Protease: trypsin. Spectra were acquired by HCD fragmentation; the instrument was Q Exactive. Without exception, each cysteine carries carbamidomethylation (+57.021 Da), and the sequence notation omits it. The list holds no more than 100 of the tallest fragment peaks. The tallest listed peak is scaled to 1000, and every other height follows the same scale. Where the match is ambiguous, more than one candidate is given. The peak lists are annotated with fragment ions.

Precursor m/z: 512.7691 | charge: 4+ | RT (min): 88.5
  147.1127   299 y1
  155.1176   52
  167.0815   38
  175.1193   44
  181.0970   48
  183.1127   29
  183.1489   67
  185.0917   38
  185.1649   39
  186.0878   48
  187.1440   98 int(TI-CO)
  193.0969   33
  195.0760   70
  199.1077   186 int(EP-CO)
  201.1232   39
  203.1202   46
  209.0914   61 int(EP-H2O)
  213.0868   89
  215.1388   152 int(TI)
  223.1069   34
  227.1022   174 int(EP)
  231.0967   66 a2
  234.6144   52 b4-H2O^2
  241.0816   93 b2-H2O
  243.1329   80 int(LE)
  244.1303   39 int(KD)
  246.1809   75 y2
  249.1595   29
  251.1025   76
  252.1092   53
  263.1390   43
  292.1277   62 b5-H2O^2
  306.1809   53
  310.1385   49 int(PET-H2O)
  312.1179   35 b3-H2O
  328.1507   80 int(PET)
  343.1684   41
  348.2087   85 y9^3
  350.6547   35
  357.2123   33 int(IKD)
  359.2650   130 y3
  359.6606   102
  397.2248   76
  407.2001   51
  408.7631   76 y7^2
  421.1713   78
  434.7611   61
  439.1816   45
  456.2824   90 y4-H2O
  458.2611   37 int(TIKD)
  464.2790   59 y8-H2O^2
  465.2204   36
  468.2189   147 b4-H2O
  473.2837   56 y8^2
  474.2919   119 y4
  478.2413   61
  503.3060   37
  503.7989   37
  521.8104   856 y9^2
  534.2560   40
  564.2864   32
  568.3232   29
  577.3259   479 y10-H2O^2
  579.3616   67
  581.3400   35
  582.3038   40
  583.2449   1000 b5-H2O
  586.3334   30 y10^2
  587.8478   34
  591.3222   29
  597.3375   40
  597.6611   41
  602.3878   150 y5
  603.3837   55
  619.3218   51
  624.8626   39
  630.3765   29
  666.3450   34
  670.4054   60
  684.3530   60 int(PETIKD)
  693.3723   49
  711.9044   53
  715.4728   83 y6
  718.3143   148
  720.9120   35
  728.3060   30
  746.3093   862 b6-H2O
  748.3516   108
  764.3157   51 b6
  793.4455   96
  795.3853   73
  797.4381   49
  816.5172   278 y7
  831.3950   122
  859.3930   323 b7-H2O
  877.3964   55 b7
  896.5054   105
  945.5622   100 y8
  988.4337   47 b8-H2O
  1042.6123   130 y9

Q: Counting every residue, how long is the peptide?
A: The peptide has 17 residues.

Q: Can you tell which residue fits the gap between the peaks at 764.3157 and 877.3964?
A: The distance between the peaks is 113.0807, which fits the residue mass of leucine or isoleucine (L/I), 113.0841.

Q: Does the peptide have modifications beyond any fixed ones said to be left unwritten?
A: No, none.

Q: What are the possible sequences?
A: EEARDYLEPETIKDLVK
How sure: 99%

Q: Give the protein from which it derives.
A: Histidine kinase/HSP90-like ATPase domain-containing protein (NEMVEDRAFT_v1g181671, A7RT97), residues 255 to 271.